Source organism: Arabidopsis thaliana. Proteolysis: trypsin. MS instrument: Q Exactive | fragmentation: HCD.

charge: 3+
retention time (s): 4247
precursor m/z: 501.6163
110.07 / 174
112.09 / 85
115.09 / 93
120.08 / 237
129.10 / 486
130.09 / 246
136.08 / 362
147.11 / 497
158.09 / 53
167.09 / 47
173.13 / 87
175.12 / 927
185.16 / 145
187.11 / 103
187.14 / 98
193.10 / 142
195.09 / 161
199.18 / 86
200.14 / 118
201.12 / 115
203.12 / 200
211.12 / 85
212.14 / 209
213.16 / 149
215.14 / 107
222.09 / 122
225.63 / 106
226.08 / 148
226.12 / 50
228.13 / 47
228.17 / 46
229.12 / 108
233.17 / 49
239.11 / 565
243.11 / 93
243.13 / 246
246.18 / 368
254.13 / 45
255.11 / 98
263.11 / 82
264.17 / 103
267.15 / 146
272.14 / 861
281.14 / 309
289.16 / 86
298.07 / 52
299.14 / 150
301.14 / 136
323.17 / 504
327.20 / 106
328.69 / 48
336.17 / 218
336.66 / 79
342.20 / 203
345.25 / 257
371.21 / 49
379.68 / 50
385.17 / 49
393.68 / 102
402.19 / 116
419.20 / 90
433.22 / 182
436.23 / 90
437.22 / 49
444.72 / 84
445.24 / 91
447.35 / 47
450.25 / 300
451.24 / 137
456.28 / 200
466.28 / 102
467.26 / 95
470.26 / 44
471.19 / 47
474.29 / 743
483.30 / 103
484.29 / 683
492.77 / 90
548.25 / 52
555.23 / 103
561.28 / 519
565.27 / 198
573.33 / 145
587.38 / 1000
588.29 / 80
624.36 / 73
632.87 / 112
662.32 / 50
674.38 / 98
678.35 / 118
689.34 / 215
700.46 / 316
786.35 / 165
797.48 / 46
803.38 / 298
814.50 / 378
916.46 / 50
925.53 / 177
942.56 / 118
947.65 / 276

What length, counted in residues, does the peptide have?
13 residues.

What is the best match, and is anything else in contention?
THPPQQNLIEVVK (confidence 99%)

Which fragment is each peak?
147.11 -> y1; 246.18 -> y2; 345.25 -> y3; 173.13 -> y3 2+; 474.29 -> y4; 587.38 -> y5; 700.46 -> y6; 814.50 -> y7; 942.56 -> y8; 632.87 -> y11 2+; 239.11 -> b2; 336.17 -> b3; 433.22 -> b4; 561.28 -> b5; 281.14 -> b5 2+; 689.34 -> b6; 803.38 -> b7; 402.19 -> b7 2+; 916.46 -> b8; 129.10 -> y1-H2O; 130.09 -> y1-NH3; 228.17 -> y2-H2O; 456.28 -> y4-H2O; 797.48 -> y7-NH3; 925.53 -> y8-NH3; 624.36 -> y11-NH3 2+; 272.14 -> b5-H2O 2+; 336.66 -> b6-NH3 2+; 786.35 -> b7-NH3; 393.68 -> b7-NH3 2+; 211.12 -> a2; 200.14 -> int. NL-CO; 201.12 -> int. EV-CO; 215.14 -> int. IE-CO; 226.12 -> int. PQ; 228.13 -> int. NL; 229.12 -> int. EV; 243.11 -> int. QN; 243.13 -> int. IE; 323.17 -> int. PPQ; 342.20 -> int. IEV; 470.26 -> int. NLIE; 565.27 -> int. PPQQN; 678.35 -> int. PPQQNL; 110.07 -> imm(H)